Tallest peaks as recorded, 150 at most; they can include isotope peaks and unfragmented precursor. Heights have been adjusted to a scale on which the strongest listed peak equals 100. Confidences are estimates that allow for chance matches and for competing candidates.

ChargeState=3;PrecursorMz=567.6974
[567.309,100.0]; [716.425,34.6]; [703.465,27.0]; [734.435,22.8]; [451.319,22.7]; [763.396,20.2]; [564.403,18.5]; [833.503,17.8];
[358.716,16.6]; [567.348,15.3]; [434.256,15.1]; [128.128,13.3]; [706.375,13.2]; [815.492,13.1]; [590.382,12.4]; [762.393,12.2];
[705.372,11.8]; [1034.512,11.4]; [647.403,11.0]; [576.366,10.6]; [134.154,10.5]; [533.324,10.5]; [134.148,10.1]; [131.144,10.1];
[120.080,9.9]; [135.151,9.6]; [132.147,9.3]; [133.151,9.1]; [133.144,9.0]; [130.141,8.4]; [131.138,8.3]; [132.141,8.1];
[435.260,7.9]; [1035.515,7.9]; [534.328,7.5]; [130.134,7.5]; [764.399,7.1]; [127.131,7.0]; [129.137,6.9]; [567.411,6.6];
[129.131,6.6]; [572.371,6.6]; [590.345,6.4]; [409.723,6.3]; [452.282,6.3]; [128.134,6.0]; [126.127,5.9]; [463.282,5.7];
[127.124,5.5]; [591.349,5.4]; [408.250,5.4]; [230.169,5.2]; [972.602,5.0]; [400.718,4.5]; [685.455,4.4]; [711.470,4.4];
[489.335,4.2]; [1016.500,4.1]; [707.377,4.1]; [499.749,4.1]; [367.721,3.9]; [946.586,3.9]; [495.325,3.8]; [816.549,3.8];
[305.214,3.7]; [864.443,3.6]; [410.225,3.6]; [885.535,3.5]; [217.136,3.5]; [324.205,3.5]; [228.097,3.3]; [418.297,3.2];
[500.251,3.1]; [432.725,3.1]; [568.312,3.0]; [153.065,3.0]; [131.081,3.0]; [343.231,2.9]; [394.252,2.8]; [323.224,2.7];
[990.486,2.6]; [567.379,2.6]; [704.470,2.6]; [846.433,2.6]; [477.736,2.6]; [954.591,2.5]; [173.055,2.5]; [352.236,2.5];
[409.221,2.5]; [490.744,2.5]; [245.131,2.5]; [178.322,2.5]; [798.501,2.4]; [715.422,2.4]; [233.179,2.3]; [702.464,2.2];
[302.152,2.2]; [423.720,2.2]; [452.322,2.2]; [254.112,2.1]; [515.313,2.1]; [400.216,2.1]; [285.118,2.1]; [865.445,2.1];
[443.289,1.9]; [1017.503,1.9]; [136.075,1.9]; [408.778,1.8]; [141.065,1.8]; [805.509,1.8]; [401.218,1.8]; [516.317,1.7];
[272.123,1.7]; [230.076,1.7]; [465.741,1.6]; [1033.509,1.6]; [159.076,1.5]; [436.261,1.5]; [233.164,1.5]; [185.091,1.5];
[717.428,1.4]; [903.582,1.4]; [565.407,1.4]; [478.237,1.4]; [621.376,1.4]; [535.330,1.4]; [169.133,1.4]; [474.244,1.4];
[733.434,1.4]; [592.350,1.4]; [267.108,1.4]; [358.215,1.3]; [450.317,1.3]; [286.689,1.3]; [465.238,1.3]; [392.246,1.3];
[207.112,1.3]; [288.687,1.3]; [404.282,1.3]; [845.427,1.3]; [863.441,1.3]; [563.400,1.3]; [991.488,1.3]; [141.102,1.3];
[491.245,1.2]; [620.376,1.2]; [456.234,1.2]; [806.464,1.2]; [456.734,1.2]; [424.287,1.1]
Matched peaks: 451.319 = y1; 564.403 = y2; 711.470 = y3; 798.501 = y4; 885.535 = y5; 418.297 = b1; 489.335 = b2; 590.382 = b3; 703.465 = b4; 816.549 = b5; 903.582 = b6; 572.371 = b3-H2O; 685.455 = b4-H2O; 972.602 = b7-H2O; 120.080 = immonium F; 305.214 = intact tag; 126.127 = reporter; 127.124 = reporter; 127.131 = reporter; 128.128 = reporter; 128.134 = reporter; 129.131 = reporter; 129.137 = reporter; 130.134 = reporter; 130.141 = reporter; 131.138 = reporter; 131.144 = reporter; 132.141 = reporter; 132.147 = reporter; 133.144 = reporter; 133.151 = reporter; 134.148 = reporter; 134.154 = reporter; 135.151 = reporter; 452.322 = y1 iso1; 565.407 = y2 iso1; 704.470 = b4 iso1
Sequences that fit: {"[TMTpro]-IATLISSFLK[TMTpro]": "secure"}
Calculated mass: 1700.0733 Da; Mass error: -1.7 ppm; Intensity explained: 33%; Bonds covered: 9 of 9; Protein match: Phosphoacetylglucosamine mutase (PGM3, O95394); Protein's organism: Homo sapiens; Precursor neutral mass: 1700.070 Da

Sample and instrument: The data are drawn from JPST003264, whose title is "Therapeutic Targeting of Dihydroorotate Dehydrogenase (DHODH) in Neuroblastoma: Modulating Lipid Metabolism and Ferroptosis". This sample is of Homo sapiens origin. The study tests whether the multi-kinase inhibitor Regorafenib acts through DHODH inhibition in neuroblastoma. Proteomes of SK-N-BE(2)C cells treated with Regorafenib or DMSO were compared with DHODH shRNA knockdown and LacZ control cells, three biological replicates each. All samples were multiplexed in one TMTpro 18-plex set and fractionated. Sample details: strain: SK-N-BE(2)C; material: cells; medium: DMEM with 10% fetal bovine serum; mixed conditions: Regorafenib vs DMSO vehicle, DHODH shRNA knockdown vs LacZ control; fraction: fraction 7. Digestion was done with trypsin. Fragmentation by HCD; spectra measured on Orbitrap Fusion Lumos.